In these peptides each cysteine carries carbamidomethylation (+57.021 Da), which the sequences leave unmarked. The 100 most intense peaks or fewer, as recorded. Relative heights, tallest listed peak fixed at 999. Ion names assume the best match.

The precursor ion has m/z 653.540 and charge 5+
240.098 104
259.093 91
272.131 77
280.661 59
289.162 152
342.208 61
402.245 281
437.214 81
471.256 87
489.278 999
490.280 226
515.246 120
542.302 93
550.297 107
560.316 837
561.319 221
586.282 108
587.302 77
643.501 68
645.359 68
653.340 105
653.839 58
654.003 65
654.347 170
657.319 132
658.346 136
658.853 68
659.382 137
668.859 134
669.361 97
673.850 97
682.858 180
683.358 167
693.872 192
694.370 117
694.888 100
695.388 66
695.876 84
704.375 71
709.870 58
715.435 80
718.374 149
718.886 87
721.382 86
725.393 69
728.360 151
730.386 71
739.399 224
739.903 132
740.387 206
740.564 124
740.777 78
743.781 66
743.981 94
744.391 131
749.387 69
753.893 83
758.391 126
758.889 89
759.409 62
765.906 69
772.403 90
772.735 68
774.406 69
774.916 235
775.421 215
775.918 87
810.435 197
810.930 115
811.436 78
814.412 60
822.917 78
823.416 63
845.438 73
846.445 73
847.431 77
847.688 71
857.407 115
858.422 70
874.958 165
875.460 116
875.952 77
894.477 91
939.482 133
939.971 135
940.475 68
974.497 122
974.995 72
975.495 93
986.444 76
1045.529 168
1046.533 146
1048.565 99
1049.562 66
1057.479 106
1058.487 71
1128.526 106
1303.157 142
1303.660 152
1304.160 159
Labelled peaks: 289.16: y2; 402.25: y3; 489.28: y4; 560.32: y5; 280.66: y5^2+; 659.38: y6; 774.41: y7; 845.44: y8; 974.50: y9; 1045.53: y10; 658.35: y13^2+; 693.87: y14^2+; 758.39: y15^2+; 822.92: y16^2+; 858.42: y17^2+; 342.21: b3; 721.38: b6; 682.86: b12^2+; 739.40: b13^2+; 774.92: b14^2+; 810.44: b15^2+; 874.96: b16^2+; 939.48: b17^2+; 740.39: b21^3+; 1303.16: b25^2+; 272.13: y2-NH3; 542.30: y5-H2O; 749.39: y15-H2O^2+; 814.41: y16-NH3^2+; 673.85: b12-H2O^2+; 730.39: b13-H2O^2+; 765.91: b14-H2O^2+; 259.09: int(EE); 490.28: y4 isotope; 561.32: y5 isotope; 658.85: y13^2+ isotope; 683.36: b12^2+ isotope; 694.37: y14^2+ isotope; 739.90: b13^2+ isotope; 758.89: y15^2+ isotope; 775.42: b14^2+ isotope; 775.92: b14^2+ 2nd isotope; 810.93: b15^2+ isotope; 811.44: b15^2+ 2nd isotope; 823.42: y16^2+ isotope; 846.45: y8 isotope; 875.46: b16^2+ isotope; 975.50: y9 isotope; 1046.53: y10 isotope; 1303.66: b25^2+ isotope; 1304.16: b25^2+ 2nd isotope
Potential peptides:
* VLEELHKAEDSLLAAEEAAAKAEADVASLNR, 0.99
Elemental formula: C139H231N39O51
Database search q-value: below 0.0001
Protein: Isoform 6 of Tropomyosin alpha-1 chain (TPM1, P09493-6)
Location: 60-90
Protein's organism: Homo sapiens
Neutral mass: 3262.664 Da
Order not fixed by the main ion series: V1-E3, E4-H6, K7-L12, A19-K21, N30-R31

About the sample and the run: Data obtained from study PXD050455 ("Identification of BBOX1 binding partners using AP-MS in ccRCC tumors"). Source organism: Homo sapiens. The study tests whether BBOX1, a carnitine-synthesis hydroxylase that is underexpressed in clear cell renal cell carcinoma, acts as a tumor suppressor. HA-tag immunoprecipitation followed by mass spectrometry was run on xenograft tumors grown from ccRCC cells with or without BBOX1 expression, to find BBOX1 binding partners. Recorded for this sample: material: cell-derived xenograft tumor; extract: HA-agarose immunoprecipitate, tryptic digest. The proteins had been digested by trypsin. Acquired on Q Exactive HF with HCD.